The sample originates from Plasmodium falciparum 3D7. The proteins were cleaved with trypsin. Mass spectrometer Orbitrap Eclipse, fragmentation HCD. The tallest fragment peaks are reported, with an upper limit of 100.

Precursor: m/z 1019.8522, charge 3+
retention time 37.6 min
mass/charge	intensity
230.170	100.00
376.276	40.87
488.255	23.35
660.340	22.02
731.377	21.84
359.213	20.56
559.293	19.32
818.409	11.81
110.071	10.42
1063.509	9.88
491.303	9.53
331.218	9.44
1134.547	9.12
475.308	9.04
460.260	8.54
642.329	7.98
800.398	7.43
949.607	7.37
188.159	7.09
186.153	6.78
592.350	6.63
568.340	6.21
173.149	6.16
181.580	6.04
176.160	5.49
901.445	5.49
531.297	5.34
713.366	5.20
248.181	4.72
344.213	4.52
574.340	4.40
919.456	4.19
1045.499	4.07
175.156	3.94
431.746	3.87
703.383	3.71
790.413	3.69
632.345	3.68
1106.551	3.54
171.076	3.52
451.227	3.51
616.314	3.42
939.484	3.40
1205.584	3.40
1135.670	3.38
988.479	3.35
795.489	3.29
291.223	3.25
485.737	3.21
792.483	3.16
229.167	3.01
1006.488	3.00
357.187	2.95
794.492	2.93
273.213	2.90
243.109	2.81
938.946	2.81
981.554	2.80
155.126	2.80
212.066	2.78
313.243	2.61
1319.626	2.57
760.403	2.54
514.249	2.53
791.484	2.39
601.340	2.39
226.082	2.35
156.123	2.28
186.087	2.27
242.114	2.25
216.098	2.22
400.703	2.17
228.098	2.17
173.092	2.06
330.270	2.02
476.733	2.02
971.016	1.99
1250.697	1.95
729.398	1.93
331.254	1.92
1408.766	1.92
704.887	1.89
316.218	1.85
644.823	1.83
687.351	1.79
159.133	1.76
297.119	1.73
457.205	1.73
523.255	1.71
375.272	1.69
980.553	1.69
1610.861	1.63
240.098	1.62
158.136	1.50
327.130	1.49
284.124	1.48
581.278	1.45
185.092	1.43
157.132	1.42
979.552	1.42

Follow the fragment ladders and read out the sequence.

Precursor m/z 1019.8522, charge 3+, neutral mass 3056.535 Da.

y ladder, starting at 19.018 for water plus a proton, read from the C-terminus:
y1 376.276: +357.258 = K(+229.16)
y2 491.303: +115.027 = D
y3 592.350: +101.047 = T
y4 949.607: +357.257 = K(+229.16)
y 1135.670: +186.063 = tentatively W, or A + D, or E + G, order unknown
y 1250.697: +115.027 = D
y 1408.766: +158.069 = tentatively A + S, or G + T, order unknown
y 1610.861: +202.095 = tentatively A + M, or T + T, order unknown
Difference between MH+ and the last y ion: 1446.68 = an unassigned stretch

Here is the b series, read from the N-terminus and starting from a proton (1.007):
b1 359.213: +358.206 = E with the terminal +229.16
b2 488.255: +129.042 = E
b3 559.293: +71.038 = A
b4 660.340: +101.047 = T
b5 731.377: +71.037 = A
b6 818.409: +87.032 = S
b7 919.456: +101.047 = T
b8 1006.488: +87.032 = S
b9 1063.509: +57.021 = G
b10 1134.547: +71.038 = A
b11 1205.584: +71.037 = A
b12 1319.626: +114.042 = N

b 1319.626 plus y 1610.861 differs from the neutral mass plus two protons by 128.06 = Q

Sequence with mass gaps: (tmt)-EEATASTSGAANQ[202.095][158.069]D[186.063]K(tmt)TDK(tmt).

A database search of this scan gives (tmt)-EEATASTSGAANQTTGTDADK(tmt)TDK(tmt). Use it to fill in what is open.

202.095 Da is TT, whose residues add up to 202.095.
158.069 Da is GT, whose residues add up to 158.069.
186.063 Da is AD, whose residues add up to 186.064.
Total: 3056.535 Da calculated, 3056.535 Da from the precursor.

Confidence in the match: secure, 99%
Annotated peaks:
173.09	internal AT
186.09	internal AN
216.10	internal SGA
230.17	tag ion
243.11	internal NQ
331.22	a1
359.21	b1
376.28	y1
460.26	a2
475.31	y4²⁺
488.26	b2
491.30	y2
531.30	a3
559.29	b3
568.34	y6²⁺
574.34	y3-H2O
592.35	y3
632.35	a4
642.33	b4-H2O
660.34	b4
703.38	a5
704.89	y9²⁺
713.37	b5-H2O
731.38	b5
790.41	a6
800.40	b6-H2O
818.41	b6
901.45	b7-H2O
919.46	b7
949.61	y4
988.48	b8-H2O
1006.49	b8
1045.50	b9-H2O
1063.51	b9
1106.55	a10
1134.55	b10
1135.67	y6
1205.58	b11
1250.70	y7
1319.63	b12
1408.77	y9
1610.86	y11